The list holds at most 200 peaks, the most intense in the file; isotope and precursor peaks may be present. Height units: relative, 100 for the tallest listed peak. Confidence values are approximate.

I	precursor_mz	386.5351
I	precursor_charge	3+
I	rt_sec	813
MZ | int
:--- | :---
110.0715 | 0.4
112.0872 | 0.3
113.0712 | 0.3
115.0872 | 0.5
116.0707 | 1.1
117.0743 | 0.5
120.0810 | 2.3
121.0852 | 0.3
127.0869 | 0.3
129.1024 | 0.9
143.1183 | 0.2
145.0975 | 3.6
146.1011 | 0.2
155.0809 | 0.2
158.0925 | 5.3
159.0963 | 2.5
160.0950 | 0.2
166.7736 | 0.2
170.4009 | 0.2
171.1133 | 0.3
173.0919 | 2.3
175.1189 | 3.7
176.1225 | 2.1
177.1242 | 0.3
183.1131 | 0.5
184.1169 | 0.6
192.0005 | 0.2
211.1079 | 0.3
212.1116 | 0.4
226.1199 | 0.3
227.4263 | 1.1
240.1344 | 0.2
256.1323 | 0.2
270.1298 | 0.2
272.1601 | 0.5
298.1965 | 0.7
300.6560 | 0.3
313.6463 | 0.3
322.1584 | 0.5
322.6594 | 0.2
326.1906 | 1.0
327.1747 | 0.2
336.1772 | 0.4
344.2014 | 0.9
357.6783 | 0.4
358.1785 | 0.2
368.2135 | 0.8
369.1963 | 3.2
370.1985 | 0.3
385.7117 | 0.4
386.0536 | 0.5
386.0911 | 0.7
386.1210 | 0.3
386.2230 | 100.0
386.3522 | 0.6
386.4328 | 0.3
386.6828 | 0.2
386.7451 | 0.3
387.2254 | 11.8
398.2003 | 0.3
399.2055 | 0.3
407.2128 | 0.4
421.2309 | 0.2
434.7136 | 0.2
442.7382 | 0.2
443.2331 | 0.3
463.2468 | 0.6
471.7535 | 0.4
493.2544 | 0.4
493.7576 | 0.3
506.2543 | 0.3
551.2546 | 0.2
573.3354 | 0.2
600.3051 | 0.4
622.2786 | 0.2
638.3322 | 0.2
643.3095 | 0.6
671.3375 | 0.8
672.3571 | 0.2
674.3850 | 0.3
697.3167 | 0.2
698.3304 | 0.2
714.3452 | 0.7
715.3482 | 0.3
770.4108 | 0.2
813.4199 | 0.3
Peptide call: TATAVAHC[+57.0215]K[+43.0058]R (85%)
Monoisotopic mass: 1156.5771 Da | Precursor error: +5.5 ppm | Intensity explained: 14% | Bonds covered: 7 of 9 | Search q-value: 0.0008 | Protein's organism: Homo sapiens | Observed mass: 1156.583 Da | Residues the ladder does not order: T1-A2, C8-K9
Assignments: H immonium (110.0715) | R-NH3 immonium (112.0872) | int AV-CO (143.1183) | a(2) (145.0975) | a(2) 13C (146.1011) | b(2)-H2O (155.0809) | y(1)-NH3 (158.0925) | int AV (171.1133) | b(2) (173.0919) | y(1) (175.1189) | b(3)-H2O (256.1323) | int TAV (272.1601) | y(4)-NH3(2+) (313.6463) | y(4)(2+) (322.1584) | y(4)(2+) 13C (322.6594) | y(5)(2+) (357.6783) | y(5)(2+) 13C (358.1785) | y(6)(2+) (407.2128) | y(7)(2+) (442.7382) | y(8)(2+) (493.2544) | y(8)(2+) 13C (493.7576) | y(3) (506.2543) | y(4) (643.3095) | y(5)-NH3 (697.3167) | y(5) (714.3452) | y(5) 13C (715.3482) | y(6) (813.4199)

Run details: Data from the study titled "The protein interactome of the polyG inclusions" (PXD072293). Species sampled: Homo sapiens. Conditions of this sample: strain: HEK293T; material: cells; genotype: nuclear polyG-EGFP overexpression; treatment: transfection with polyG-EGFP plasmid; time: 48 hours post transfection; extract: purified sarcosyl-insoluble inclusion fraction. Cleaved with trypsin. Measured on timsTOF Pro (HCD).